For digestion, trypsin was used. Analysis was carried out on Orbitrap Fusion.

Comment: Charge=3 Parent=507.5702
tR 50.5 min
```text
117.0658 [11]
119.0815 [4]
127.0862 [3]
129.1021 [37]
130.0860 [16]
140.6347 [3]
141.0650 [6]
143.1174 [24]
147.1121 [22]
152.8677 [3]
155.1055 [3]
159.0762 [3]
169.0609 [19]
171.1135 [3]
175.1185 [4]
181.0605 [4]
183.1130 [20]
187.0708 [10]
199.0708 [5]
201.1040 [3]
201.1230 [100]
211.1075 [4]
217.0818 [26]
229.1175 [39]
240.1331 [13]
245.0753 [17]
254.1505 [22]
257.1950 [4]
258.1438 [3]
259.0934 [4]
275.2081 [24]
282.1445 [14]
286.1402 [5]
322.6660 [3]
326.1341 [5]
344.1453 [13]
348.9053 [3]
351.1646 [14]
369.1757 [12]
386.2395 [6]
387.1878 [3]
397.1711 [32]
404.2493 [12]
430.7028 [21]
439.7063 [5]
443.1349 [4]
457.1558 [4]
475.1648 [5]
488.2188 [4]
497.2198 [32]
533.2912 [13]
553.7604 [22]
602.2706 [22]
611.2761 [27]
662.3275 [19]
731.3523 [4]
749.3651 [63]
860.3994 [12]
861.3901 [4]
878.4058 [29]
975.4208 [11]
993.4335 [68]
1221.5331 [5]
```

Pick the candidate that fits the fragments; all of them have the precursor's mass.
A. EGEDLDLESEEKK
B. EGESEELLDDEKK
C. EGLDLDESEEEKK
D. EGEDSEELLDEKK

Selected: C, EGLDLDESEEEKK.

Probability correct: 99%
Peak assignments: 129.10 y1-H2O, 130.09 y1-NH3, 143.12 GL-CO internal, 147.11 y1, 159.08 a2, 169.06 b2-H2O, 171.11 GL internal, 187.07 b2, 199.07 ES-H2O internal, 201.12 LD-CO internal, 217.08 ES internal, 229.12 LD internal, 245.08 DE internal, 257.20 y2-H2O, 258.14 y4-H2O 2+, 259.09 EE internal, 275.21 y2, 282.14 b3-H2O, 286.14 GLD internal, 322.67 y5-H2O 2+, 344.15 DLD internal, 369.18 EEK-H2O internal, 386.24 y3-H2O, 387.19 EEK internal, 397.17 b4-H2O, 404.25 y3, 430.70 y7-H2O 2+, 439.71 y7 2+, 475.16 ESEE internal, 488.22 y8-H2O 2+, 497.22 y8 2+, 533.29 y4, 553.76 y9 2+, 602.27 y10-H2O 2+, 611.28 y10 2+, 662.33 y5, 731.35 y6-H2O, 749.37 y6, 860.40 y7-H2O, 878.41 y7, 975.42 y8-H2O, 993.43 y8, 1221.53 y10